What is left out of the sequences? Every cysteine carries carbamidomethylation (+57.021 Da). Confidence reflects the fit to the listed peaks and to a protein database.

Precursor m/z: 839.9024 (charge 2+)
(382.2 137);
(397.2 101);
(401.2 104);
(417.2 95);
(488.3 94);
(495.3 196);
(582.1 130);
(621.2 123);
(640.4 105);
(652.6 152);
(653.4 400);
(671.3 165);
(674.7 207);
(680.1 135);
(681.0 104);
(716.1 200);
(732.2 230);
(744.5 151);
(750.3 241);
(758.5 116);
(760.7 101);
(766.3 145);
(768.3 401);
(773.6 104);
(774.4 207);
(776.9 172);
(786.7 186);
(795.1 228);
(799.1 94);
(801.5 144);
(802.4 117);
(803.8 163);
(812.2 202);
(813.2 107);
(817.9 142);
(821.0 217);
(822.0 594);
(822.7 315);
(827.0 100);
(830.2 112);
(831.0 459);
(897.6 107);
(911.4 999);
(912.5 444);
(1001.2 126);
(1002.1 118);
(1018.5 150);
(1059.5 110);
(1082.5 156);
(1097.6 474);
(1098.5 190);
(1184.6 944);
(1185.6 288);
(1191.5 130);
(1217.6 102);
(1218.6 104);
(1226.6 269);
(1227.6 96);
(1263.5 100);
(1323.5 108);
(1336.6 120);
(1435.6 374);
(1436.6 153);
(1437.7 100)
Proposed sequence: FTGFEGEPDEVLNPK
Match confidence: 90%
PTMs: none | Molecular formula: C76H111N17O26 | Calculated mass: 1677.7886 Da | Error: +1.0 ppm | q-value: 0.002 | Organism: Ceratopteris richardii | Measured neutral mass: 1677.790 Da | Residues the ladder does not order: T2-F4, G6-E7, P8-N13, P14-K15
Marked peaks: 911.4 (y8), 1097.6 (y10), 1226.6 (y11), 766.3 (y14²⁺), 582.1 (b5), 768.3 (b7), 1435.6 (b13), 621.2 (b6-H2O), 750.3 (b7-H2O), 831.0 (precursor-H2O²⁺), 912.5 (y8 13C), 1098.5 (y10 13C), 1227.6 (y11 13C), 1436.6 (b13 13C)

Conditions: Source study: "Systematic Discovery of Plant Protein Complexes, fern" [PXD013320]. Material from Ceratopteris richardii was analysed. Frozen fronds powdered, extracted in Tris/NaCl/NP40 buffer, fractionated by SEC (BioSep SEC-s4000), SP3 bead digestion with trypsin, C18 desalting, Orbitrap Fusion data-dependent CID, 75 min gradient. Digested with trypsin. Data acquired on Orbitrap Fusion. Low-resolution MS/MS; allow 0.5 m/z on fragment masses.